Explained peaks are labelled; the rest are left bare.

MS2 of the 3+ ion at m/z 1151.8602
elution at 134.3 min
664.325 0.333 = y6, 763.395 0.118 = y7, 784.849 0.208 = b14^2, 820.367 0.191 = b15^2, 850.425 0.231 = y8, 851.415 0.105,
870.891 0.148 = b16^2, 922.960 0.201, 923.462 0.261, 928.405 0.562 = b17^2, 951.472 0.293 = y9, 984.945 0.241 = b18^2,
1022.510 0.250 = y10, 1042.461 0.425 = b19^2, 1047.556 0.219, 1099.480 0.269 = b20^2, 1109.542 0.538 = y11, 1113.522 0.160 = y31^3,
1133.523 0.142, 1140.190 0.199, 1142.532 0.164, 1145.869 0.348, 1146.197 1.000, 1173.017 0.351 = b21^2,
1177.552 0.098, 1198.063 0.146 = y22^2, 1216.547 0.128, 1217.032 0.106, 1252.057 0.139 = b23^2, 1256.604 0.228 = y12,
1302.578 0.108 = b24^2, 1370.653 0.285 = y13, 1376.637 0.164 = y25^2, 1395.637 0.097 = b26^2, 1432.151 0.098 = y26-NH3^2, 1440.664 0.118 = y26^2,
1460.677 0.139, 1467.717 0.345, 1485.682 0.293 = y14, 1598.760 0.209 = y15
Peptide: DTGNSVQLEDRHTDATDIDNFSATSVTNNSTK
Confidence: 0.99
Mods: none
Monoisotopic mass: 3452.5564 Da
Bonds covered: 17 of 31
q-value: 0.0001
Observed mass: 3452.559 Da

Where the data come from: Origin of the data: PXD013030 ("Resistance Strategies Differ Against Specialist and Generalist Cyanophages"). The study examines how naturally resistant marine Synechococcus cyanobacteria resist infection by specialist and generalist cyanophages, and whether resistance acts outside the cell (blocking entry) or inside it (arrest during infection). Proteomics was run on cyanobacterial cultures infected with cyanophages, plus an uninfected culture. The sample: organism: Synechococcus; treatment: cyanophage infection. Digestion protease: trypsin. Run on Q Exactive, fragmented with HCD.